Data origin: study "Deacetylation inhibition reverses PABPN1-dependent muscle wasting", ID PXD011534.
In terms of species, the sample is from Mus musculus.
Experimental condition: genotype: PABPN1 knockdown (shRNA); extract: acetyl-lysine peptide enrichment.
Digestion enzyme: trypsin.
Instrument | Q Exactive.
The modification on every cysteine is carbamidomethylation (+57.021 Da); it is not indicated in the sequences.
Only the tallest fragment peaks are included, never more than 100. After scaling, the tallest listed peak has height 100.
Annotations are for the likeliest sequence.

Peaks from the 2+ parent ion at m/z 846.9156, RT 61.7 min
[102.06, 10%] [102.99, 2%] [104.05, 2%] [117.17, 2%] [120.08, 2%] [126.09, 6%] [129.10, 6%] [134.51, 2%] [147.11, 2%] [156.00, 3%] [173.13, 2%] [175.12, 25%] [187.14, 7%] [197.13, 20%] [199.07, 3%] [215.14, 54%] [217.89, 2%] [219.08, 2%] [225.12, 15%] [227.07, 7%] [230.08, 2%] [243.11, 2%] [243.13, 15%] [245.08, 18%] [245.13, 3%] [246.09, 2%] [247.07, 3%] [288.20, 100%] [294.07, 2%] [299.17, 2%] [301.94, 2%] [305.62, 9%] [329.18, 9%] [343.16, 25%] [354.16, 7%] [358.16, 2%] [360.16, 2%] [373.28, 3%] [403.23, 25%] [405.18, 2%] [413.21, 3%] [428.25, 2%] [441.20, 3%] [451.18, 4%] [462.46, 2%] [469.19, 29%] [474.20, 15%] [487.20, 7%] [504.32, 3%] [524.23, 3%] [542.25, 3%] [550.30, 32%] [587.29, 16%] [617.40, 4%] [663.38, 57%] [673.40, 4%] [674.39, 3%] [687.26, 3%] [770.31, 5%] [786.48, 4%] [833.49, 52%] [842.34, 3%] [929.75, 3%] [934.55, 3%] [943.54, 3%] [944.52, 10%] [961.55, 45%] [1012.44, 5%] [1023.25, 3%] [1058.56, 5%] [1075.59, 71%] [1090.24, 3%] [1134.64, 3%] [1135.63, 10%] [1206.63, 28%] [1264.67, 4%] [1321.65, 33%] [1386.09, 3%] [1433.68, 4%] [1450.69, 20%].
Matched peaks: 175.12 = y1, 288.20 = y2, 403.23 = y3, 550.30 = y4, 663.38 = y5, 833.49 = y6, 961.55 = y7, 1075.59 = y8, 1206.63 = y9, 1321.65 = y10, 1450.69 = y11, 243.13 = b2, 487.20 = b4, 944.52 = y7-NH3, 1058.56 = y8-NH3, 225.12 = b2-H2O, 354.16 = b3-H2O, 469.19 = b4-H2O, 842.34 = b7-H2O, 1012.44 = b8-H2O, 102.06 = a1, 215.14 = a2, 219.08 = internal-DM-CO, 227.07 = internal-ED-H2O, 243.11 = internal-NQ, 245.08 = internal-ED, 246.09 = internal-MN, 247.07 = internal-DM, 299.17 = internal-QK(ac), 358.16 = internal-LED, 413.21 = internal-NQK(ac), 104.05 = imm. M, 120.08 = imm. F, 126.09 = imm. K(ac)-NH3
Sequence: ELEDMNQK(ac)LFDLR [near certain, 99%]
Molecular formula: C73H117N19O25S; Theoretical neutral mass: 1691.8189 Da; Error: -1.3 ppm; Taxon: Mus musculus; Neutral mass: 1691.817 Da; Order not fixed by the main ion series: E1-L2
Likely also present: TLNVESNFISGAGILR (2+), giving 329.18 = b3, 428.25 = b4, 673.40 = y7, 786.48 = y8